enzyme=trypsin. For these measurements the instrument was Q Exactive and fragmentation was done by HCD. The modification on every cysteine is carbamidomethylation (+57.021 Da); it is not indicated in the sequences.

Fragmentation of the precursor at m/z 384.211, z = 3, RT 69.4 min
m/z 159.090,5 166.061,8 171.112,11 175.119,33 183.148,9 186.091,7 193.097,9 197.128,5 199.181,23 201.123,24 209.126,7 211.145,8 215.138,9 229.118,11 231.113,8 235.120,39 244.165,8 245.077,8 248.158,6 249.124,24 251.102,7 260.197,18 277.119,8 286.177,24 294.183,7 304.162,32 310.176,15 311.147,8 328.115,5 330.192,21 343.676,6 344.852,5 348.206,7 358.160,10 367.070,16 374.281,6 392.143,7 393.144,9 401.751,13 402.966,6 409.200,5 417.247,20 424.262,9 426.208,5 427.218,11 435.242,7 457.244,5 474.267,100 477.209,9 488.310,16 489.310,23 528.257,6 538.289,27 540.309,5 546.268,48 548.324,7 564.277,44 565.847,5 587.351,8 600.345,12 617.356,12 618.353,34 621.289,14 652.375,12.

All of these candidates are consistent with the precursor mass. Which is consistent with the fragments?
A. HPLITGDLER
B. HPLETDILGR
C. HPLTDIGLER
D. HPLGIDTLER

C, i.e. HPLTDIGLER.

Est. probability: 99%
Annotated peaks: y4 at 474.267 | b5-H2O at 546.268 | b5 at 564.277 | b2 at 235.120 | y1 at 175.119 | y2 at 304.162 | b3-H2O at 330.192 | y3 at 417.247 | PLTD internal at 427.218 | y5 at 587.351 | y5++ at 294.183 | b3 at 348.206 | y3++ at 209.126 | y4-NH3 at 457.244